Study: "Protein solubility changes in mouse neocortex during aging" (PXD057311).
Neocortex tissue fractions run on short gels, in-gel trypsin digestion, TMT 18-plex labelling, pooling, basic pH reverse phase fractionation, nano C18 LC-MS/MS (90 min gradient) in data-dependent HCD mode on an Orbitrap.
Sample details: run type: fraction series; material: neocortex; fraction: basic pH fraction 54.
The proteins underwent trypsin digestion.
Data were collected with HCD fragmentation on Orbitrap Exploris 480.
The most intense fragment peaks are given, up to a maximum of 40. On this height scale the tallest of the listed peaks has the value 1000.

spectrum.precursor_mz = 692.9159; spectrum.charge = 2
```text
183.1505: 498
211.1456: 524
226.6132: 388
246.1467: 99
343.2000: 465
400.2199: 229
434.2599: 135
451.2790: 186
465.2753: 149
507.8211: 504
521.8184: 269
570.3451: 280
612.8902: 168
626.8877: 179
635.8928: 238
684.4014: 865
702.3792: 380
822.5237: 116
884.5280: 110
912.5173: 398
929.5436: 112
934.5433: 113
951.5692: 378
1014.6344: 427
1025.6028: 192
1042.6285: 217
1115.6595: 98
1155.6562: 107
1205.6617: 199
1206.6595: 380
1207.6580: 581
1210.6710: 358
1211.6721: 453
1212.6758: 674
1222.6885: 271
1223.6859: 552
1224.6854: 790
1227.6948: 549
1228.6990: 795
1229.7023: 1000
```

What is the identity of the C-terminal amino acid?
Asparagine (N)

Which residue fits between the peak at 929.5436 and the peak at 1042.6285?
Gap: 113.0849 | Match: leucine or isoleucine (L/I) | Residue mass: 113.0841

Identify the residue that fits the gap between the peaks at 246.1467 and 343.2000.
The difference is 97.0533, which corresponds to proline (P), residue mass 97.0528.

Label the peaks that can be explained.
* 246.1467 = y2 +LN
* 343.2000 = y3 +P
* 822.5237 = y7
* 951.5692 = y8 +E
* 434.2599 = b1 +(tmtpro)-E
* 929.5436 = b5
* 465.2753 = b5^2+
* 1042.6285 = b6 +I
* 521.8184 = b6^2+
* 570.3451 = b7^2+ +P
* 626.8877 = b8^2+ +L
* 934.5433 = y8-17
* 702.3792 = b3-17
* 400.2199 = b4-17^2+
* 912.5173 = b5-17
* 1025.6028 = b6-17
* 1014.6344 = a6
* 684.4014 = prec-17^2+

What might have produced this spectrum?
{"(tmtpro)-EERPLIPLN": "99%"}

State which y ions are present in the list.
y2, y3, y7 and y8.

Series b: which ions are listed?
b1, b5, b6, b7 and b8.

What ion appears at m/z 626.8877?
Peak m/z 626.8877 -> b8^2+: the first 8 residues (EERPLIPL), charge 2+.

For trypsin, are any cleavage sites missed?
No missed cleavages.